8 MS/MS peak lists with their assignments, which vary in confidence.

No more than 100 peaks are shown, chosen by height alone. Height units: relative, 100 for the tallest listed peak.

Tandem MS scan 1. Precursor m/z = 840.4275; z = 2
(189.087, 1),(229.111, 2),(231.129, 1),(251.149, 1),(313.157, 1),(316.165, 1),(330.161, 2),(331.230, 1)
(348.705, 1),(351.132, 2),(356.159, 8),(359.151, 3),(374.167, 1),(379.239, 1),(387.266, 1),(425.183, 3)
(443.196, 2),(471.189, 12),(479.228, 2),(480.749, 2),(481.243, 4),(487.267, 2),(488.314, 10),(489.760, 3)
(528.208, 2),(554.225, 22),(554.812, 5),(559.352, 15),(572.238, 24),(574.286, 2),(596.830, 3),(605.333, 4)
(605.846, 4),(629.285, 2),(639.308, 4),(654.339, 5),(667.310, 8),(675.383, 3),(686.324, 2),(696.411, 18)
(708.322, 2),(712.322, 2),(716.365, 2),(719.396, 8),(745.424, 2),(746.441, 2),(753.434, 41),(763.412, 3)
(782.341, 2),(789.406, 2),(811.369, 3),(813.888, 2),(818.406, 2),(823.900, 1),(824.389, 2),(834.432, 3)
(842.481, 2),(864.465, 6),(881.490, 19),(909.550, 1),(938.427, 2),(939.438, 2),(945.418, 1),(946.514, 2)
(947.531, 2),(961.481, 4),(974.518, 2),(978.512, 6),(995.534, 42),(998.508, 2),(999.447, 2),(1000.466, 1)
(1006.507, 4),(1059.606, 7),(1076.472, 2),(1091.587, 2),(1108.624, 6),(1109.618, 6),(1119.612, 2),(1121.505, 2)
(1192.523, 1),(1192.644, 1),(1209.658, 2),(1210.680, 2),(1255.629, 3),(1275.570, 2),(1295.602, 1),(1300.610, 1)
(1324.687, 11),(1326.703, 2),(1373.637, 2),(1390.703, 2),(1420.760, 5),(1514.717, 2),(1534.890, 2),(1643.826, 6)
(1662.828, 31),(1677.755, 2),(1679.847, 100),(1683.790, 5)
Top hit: C(pyrocam)VLDTINQGHATVIR, probability 75%
Interpreted peaks: {"356.159": "b3", "387.266": "y3", "443.196": "a4", "471.189": "b4", "488.314": "y4", "489.760": "y9-NH3++", "554.225": "b5-H2O", "554.812": "y10++", "559.352": "y5", "572.238": "b5", "596.830": "y11-NH3++", "605.333": "y11++", "654.339": "y12-NH3++", "667.310": "b6-H2O", "696.411": "y6", "719.396": "y13++", "753.434": "y7", "782.341": "b7-NH3", "864.465": "y8-NH3", "881.490": "y8", "978.512": "y9-NH3", "995.534": "y9", "1091.587": "y10-NH3", "1108.624": "y10", "1109.618": "y10 isotope", "1121.505": "b10", "1192.523": "b11", "1192.644": "y11-NH3", "1209.658": "y11", "1275.570": "b12-H2O", "1324.687": "y12", "1420.760": "y13-NH3", "1679.847": "p"}

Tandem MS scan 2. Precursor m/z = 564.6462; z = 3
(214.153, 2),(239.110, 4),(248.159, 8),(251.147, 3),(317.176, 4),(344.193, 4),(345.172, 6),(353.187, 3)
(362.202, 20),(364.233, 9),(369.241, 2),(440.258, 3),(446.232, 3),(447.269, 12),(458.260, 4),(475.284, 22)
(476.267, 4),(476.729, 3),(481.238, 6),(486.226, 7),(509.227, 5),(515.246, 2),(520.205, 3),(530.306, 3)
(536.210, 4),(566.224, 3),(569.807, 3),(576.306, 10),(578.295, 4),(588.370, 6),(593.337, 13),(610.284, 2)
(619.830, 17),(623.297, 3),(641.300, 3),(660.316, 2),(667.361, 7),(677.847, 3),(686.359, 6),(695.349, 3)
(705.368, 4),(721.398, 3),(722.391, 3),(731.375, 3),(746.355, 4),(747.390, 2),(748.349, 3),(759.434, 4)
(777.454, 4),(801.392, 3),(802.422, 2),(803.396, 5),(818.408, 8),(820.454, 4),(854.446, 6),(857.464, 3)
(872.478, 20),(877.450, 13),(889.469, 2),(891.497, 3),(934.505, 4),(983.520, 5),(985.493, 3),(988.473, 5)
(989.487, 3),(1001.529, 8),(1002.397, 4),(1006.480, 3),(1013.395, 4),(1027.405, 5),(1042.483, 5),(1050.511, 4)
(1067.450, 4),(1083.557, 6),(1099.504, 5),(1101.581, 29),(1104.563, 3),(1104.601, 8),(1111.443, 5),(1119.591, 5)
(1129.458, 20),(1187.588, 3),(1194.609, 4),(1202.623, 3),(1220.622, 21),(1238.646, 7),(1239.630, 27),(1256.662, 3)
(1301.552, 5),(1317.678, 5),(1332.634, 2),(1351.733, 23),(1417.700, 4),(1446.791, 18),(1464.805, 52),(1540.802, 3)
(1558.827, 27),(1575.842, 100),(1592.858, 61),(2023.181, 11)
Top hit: VQLLHTQNT(-h2o)SLINTK, probability 55%; alternatively VQLLHTQNTS(-h2o)LINTK, probability 35%
Same sequence; the site is what is uncertain.
Interpreted peaks (top candidate): {"239.110": "int HT", "248.159": "y2", "251.147": "int LH", "344.193": "y3-H2O", "345.172": "y3-NH3", "362.202": "y3", "364.233": "int LLH", "458.260": "y4-NH3", "475.284": "y4", "588.370": "y5", "619.830": "y11++", "667.361": "y12-H2O++", "820.454": "b7", "872.478": "y8", "934.505": "b8", "983.520": "y9-NH3", "1083.557": "y10-H2O", "1101.581": "y10", "1104.563": "b10", "1220.622": "y11-H2O", "1238.646": "y11", "1351.733": "y12", "1446.791": "y13-H2O", "1464.805": "y13", "1575.842": "y14-NH3", "1592.858": "y14"}

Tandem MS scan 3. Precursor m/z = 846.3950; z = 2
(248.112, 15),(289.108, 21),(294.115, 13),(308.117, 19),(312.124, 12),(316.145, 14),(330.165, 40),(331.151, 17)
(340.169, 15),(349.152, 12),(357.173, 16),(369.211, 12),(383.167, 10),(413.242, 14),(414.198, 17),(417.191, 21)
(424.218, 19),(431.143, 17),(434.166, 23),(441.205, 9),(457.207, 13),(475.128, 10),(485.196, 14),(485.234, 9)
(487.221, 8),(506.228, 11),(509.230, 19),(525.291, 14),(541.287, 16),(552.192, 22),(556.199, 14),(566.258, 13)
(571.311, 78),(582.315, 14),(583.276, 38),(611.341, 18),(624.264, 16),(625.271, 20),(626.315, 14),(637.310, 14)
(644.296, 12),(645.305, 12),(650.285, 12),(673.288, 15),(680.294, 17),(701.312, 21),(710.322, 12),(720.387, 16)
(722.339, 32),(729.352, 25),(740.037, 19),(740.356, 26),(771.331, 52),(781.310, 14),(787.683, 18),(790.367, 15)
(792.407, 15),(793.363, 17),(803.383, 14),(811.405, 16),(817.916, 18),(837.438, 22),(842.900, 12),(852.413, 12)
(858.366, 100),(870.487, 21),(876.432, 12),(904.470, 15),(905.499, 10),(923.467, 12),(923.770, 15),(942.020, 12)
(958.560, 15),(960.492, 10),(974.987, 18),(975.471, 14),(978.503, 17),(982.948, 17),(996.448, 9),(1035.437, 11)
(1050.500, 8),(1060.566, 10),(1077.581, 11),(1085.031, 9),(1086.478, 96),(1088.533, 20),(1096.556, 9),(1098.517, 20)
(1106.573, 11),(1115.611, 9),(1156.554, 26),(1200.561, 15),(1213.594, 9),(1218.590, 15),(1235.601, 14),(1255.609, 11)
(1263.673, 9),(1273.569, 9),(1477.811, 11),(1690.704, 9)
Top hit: SLEYLDLSFN(deam)QM(ox)SK, probability 70%
Interpreted peaks: {"330.165": "b3", "624.264": "y5", "771.331": "y6", "858.366": "y7", "1086.478": "y9"}

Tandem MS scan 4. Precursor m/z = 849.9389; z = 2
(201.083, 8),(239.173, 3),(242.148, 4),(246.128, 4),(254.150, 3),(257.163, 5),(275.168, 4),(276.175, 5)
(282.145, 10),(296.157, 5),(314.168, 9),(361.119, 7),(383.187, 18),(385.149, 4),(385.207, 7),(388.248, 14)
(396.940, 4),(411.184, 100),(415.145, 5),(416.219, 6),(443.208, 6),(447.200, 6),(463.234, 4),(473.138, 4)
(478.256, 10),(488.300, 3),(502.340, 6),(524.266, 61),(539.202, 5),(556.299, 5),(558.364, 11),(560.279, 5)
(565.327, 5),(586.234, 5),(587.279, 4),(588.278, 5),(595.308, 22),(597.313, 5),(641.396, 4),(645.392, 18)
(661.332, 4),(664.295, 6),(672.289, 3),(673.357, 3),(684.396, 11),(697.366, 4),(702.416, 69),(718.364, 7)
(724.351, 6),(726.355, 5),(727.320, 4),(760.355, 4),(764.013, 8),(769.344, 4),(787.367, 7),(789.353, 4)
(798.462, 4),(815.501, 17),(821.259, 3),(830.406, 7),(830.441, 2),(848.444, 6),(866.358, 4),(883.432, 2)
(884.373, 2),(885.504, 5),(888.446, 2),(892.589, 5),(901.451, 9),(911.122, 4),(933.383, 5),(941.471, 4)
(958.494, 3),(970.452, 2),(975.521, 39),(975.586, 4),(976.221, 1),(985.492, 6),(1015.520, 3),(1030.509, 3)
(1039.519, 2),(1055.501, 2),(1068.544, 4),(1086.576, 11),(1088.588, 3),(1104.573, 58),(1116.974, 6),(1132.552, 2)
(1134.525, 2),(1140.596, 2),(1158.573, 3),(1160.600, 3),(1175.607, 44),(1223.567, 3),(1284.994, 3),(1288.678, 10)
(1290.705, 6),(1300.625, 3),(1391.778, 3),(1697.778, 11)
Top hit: (pyro)-EVAELAEC(cam)IGSGLIQK, probability 75%
Interpreted peaks: {"242.148": "int IQ", "254.150": "a3", "257.163": "y2-H2O", "275.168": "y2", "282.145": "b3", "361.119": "int AEC(cam)", "385.207": "int AELA", "388.248": "y3", "411.184": "b4", "524.266": "b5", "558.364": "y5", "595.308": "b6", "645.392": "y6", "684.396": "y7-H2O", "702.416": "y7", "724.351": "b7", "798.462": "y8-NH3", "815.501": "y8", "866.358": "b8-H2O", "884.373": "b8", "958.494": "y9-NH3", "975.521": "y9", "1086.576": "y10-H2O", "1104.573": "y10", "1158.573": "y11-NH3", "1175.607": "y11", "1288.678": "y12"}

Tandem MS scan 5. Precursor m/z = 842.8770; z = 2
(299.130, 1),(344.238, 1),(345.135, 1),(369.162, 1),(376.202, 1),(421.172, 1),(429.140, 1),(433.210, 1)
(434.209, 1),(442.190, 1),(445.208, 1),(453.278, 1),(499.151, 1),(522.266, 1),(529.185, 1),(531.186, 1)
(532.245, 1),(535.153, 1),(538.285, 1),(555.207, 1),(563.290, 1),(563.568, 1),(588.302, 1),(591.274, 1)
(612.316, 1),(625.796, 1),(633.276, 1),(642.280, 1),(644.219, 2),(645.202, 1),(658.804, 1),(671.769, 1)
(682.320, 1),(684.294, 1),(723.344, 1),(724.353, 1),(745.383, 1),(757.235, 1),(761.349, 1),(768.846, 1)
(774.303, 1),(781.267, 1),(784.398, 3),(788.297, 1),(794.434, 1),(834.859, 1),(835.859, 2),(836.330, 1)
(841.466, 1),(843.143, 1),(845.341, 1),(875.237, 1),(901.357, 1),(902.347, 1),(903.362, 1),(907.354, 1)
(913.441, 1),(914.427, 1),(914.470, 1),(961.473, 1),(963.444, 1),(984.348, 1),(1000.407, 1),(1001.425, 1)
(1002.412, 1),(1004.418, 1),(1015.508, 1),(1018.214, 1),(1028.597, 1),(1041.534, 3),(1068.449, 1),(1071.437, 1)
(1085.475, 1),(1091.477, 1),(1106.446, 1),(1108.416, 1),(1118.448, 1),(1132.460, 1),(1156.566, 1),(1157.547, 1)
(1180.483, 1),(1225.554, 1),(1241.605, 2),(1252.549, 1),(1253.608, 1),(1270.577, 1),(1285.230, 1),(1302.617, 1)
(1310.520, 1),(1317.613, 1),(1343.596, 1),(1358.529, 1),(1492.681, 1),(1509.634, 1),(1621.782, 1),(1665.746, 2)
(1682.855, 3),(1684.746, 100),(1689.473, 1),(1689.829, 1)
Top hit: C(pyrocam)PKC(cam)DKEVYFAER, probability 35%
Interpreted peaks: {"369.162": "b3", "522.266": "y4", "529.185": "b4", "644.219": "b5", "658.804": "y10++", "784.398": "y6", "901.357": "b7", "913.441": "y7", "1000.407": "b8", "1041.534": "y8", "1156.566": "y9", "1684.746": "p"}

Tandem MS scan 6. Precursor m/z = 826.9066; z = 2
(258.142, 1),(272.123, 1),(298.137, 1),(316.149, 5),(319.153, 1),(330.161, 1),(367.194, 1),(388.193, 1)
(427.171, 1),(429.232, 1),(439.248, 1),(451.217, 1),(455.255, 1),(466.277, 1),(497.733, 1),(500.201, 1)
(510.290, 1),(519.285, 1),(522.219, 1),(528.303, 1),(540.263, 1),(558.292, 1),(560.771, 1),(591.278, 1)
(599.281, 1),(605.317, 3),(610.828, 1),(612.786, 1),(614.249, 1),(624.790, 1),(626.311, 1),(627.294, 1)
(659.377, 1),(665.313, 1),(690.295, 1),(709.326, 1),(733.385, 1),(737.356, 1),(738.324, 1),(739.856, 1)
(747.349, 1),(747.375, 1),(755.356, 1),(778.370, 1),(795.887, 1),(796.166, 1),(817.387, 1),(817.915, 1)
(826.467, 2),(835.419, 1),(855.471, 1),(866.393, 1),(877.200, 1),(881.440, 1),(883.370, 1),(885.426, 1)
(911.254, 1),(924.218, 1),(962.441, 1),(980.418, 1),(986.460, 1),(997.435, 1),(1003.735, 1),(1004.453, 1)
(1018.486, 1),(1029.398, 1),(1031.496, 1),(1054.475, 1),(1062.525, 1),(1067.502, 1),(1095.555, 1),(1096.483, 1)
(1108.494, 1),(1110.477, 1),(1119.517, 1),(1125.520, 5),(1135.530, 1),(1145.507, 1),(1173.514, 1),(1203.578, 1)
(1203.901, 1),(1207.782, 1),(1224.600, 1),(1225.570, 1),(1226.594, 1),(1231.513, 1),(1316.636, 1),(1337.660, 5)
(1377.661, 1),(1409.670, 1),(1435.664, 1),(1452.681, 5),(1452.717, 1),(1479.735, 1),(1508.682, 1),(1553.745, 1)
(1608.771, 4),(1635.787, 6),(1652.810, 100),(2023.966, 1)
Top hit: unknown

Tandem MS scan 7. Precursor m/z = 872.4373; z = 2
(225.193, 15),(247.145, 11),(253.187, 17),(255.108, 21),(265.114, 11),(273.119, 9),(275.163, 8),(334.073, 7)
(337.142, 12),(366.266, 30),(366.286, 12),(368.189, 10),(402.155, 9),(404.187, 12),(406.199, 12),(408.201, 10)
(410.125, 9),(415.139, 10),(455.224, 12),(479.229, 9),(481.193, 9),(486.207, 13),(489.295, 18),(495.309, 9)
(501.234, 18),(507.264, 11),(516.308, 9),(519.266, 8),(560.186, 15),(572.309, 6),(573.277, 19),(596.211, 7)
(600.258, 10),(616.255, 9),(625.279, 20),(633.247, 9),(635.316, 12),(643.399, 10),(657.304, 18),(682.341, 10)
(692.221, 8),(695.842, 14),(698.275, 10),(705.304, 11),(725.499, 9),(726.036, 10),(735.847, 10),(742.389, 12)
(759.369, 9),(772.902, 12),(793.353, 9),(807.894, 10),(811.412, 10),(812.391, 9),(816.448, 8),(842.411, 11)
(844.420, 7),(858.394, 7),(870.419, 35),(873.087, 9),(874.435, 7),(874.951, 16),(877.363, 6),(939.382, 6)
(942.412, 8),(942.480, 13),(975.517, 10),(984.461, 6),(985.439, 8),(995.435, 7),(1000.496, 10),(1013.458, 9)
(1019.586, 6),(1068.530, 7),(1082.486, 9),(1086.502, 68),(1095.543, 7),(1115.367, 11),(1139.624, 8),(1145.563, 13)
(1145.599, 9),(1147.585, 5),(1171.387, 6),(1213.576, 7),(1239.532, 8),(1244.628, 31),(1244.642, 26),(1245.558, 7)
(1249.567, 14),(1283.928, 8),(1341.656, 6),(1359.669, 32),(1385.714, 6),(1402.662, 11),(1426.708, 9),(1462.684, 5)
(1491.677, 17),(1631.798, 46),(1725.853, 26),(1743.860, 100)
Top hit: (+26)-LLLEYTDTSYEDKK, probability 85%
Calculated mass: 1742.8614 Da
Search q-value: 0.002
Interpreted peaks: {"225.193": "a2", "253.187": "b2", "495.309": "b4", "519.266": "y4", "625.279": "y10++", "682.341": "y5", "870.419": "y7", "975.517": "b8", "985.439": "y8", "1086.502": "y9", "1249.567": "y10", "1491.677": "y12", "1743.860": "p"}

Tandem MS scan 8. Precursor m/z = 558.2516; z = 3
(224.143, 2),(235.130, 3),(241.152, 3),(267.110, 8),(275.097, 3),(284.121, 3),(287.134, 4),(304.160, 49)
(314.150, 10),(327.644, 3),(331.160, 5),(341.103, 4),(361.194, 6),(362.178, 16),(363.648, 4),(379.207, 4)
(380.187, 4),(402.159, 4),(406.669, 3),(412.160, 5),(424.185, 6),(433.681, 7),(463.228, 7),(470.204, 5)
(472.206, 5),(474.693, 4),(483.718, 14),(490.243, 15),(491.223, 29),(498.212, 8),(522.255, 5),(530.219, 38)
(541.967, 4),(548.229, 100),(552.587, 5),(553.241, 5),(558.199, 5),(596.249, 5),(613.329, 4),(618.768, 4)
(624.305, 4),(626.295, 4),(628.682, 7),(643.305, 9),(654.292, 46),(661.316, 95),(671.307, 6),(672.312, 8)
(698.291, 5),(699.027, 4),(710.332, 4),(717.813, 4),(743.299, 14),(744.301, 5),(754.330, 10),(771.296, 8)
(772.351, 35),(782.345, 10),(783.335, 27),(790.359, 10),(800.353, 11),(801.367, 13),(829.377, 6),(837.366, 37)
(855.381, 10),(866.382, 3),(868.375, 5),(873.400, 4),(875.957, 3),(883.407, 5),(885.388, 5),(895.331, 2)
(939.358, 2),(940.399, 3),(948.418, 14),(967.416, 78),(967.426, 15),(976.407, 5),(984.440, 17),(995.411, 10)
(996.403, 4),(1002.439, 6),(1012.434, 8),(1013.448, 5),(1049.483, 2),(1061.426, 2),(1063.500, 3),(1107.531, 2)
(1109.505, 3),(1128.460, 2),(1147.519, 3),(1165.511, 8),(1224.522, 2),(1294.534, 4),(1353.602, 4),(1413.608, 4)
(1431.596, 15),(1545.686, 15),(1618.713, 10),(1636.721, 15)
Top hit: QLHEYETE(-h2o)LEDER, probability 60%; alternatively QLHEYET(-h2o)ELEDER, probability 30%
Same sequence; the site is what is uncertain.
Interpreted peaks (top candidate): {"224.143": "b2-H2O", "267.110": "int HE", "287.134": "y2-NH3", "304.160": "y2", "327.644": "b5-NH3++", "331.160": "y5++", "361.194": "b3-H2O", "362.178": "b3-NH3", "379.207": "b3", "402.159": "y3-NH3", "490.243": "b4-H2O", "491.223": "b4-NH3", "498.212": "b8-NH3++", "530.219": "y4-H2O", "548.229": "y4", "552.587": "p-NH3+++", "618.768": "b10-H2O++", "643.305": "y5-H2O", "654.292": "b5-NH3", "661.316": "y5", "671.307": "b5", "754.330": "y6-H2O", "772.351": "y6", "782.345": "b6-H2O", "783.335": "b6-NH3", "800.353": "b6", "855.381": "y7-H2O", "873.400": "y7", "883.407": "b7-H2O", "984.440": "y8-H2O", "995.411": "b8-NH3", "1002.439": "y8", "1012.434": "b8", "1165.511": "y9", "1294.534": "y10", "1413.608": "y11-H2O", "1431.596": "y11"}

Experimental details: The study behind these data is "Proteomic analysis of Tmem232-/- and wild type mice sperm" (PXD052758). Material from Mus musculus was analysed. Proteolytic enzyme: trypsin. Spectra from timsTOF Pro. Note that fragments of known charge are reported as if singly charged.